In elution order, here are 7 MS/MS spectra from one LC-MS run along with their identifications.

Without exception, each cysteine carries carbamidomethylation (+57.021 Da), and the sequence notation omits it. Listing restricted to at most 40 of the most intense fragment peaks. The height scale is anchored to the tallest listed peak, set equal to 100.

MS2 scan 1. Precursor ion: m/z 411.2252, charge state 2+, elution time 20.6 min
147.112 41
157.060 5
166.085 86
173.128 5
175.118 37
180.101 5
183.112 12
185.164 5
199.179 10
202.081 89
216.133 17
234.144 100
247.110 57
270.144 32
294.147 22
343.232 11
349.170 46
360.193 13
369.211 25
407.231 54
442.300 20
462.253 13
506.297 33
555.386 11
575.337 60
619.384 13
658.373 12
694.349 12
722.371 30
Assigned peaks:
234.144 → y_2
575.337 → y_5
247.110 → b_2
349.170 → y_3
147.112 → y_1
722.371 → y_6
216.133 → y_2-H2O
462.253 → y_4
360.193 → b_3
658.373 → y_6-CH4SO
183.112 → b_2-CH4SO
Match: VM[Oxidation]IIDSK
Confidence: almost certain, 99%
Alternatives: nothing close
Error: -0.7 ppm
Explained intensity: 46%
Neutral mass: 820.436 Da

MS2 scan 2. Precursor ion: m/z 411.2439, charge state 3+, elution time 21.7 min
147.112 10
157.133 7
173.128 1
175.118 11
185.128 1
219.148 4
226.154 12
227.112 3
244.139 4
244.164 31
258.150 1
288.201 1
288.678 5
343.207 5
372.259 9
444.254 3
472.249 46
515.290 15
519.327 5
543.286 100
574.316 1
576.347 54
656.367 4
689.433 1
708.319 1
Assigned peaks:
543.286 → b_5
576.347 → y_5
472.249 → b_4
244.164 → y_2
515.290 → a_5
226.154 → y_2-H2O
147.112 → y_1
372.259 → y_3
157.133 → int(AL-CO)
288.678 → y_5++
519.327 → y_4
343.207 → b_3
244.139 → b_2
656.367 → b_6
444.254 → a_4
227.112 → b_2-NH3
689.433 → y_6
185.128 → int(AL)
Match: SRVEALGFKPK
Confidence: almost certain, 99%
Alternatives: nothing close
Error: +1.1 ppm
Explained intensity: 94%
Neutral mass: 1230.710 Da

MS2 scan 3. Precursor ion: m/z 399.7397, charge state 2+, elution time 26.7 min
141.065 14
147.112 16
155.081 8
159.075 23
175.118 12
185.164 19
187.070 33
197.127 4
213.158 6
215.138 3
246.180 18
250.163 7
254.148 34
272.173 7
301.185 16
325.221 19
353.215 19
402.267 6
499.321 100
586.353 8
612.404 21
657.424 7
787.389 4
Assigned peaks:
499.321 → y_5
254.148 → int(PGV)
187.070 → b_2
159.075 → a_2
612.404 → y_6
353.215 → int(PGVV)
246.180 → y_2
147.112 → y_1
155.081 → int(PG)
250.163 → y_5++
402.267 → y_4
Match: GEIPGVVK
Confidence: almost certain, 98%
Alternatives: nothing close
Error: +0.2 ppm
Explained intensity: 71%
Neutral mass: 797.465 Da

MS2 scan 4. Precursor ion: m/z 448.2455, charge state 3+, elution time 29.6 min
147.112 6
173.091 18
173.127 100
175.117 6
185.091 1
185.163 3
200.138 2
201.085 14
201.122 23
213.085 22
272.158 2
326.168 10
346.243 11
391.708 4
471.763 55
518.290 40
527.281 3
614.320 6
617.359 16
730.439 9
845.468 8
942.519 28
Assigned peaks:
173.127 → a_2
471.763 → y_9++
518.290 → y_5
942.519 → y_9
201.122 → b_2
213.085 → int(PD)
173.091 → int(AE-CO)
617.359 → y_6
201.085 → int(AE)
346.243 → y_3
326.168 → int(PDL)
730.439 → y_7
845.468 → y_8
147.112 → y_1
527.281 → y_10-H2O++
272.158 → b_3
200.138 → int(AK)
185.091 → int(PD-CO)
Match: SLAEPDLVGDAKK
Confidence: almost certain, 99%
Alternatives: nothing close
Error: +0.5 ppm
Explained intensity: 95%
Neutral mass: 1341.715 Da

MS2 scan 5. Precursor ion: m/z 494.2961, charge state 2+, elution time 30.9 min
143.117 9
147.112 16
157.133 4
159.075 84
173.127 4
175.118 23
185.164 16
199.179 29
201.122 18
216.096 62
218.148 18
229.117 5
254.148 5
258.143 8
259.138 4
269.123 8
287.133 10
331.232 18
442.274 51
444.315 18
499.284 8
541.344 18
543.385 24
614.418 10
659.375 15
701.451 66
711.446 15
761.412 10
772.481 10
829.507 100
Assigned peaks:
829.507 → y_9
159.075 → b_2
701.451 → y_7
216.096 → b_3
543.385 → y_5
218.148 → y_2
201.122 → y_2-NH3
444.315 → y_4
331.232 → y_3
147.112 → y_1
287.133 → b_4
614.418 → y_6
772.481 → y_8
269.123 → b_4-H2O
258.143 → int(SAV)
259.138 → a_4
Match: SAGASAVLLAK
Confidence: almost certain, 99%
Alternatives: nothing close
Error: +1.6 ppm
Explained intensity: 69%
Neutral mass: 986.578 Da

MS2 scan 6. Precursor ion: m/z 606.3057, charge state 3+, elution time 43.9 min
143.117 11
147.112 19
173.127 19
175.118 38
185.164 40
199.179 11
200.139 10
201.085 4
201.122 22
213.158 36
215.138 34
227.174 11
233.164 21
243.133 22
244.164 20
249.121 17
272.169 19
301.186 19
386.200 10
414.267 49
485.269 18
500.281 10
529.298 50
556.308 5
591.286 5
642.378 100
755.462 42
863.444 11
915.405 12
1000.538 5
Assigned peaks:
642.378 → y_6
529.298 → y_5
414.267 → y_4
755.462 → y_7
244.164 → y_2
147.112 → y_1
301.186 → y_3
485.269 → b_5
915.405 → b_9
199.179 → int(IL-CO)
227.174 → int(IL)
386.200 → b_4
200.139 → int(AK)
556.308 → b_6
201.085 → int(AE)
Match: AAKDVAEDDM[Oxidation]ILDIGPK
Confidence: almost certain, 99%
Alternatives: nothing close
Error: +1.6 ppm
Explained intensity: 55%
Neutral mass: 1815.895 Da

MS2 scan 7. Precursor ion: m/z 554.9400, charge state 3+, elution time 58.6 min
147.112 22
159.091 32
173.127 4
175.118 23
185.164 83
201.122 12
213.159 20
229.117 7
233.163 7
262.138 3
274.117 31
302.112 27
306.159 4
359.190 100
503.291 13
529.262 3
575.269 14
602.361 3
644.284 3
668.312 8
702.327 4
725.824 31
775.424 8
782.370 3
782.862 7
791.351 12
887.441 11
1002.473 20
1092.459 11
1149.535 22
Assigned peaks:
359.190 → y_3
185.164 → a_2
159.091 → Imm-W
274.117 → int(DW-CO)
725.824 → y_12++
302.112 → int(DW)
1149.535 → y_10
147.112 → y_1
213.159 → b_2
1002.473 → y_9
575.269 → y_10++
201.122 → int(LD-CO)
887.441 → y_8
668.312 → y_11++
229.117 → int(LD)
702.327 → y_6
262.138 → y_2
782.370 → y_13++
Match: VLDWFDGKLDDPDK
Confidence: almost certain, 99%
Alternatives: nothing close
Error: +2.7 ppm
Explained intensity: 82%
Neutral mass: 1661.798 Da

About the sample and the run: Cleaved with trypsin. Data acquired on Q Exactive.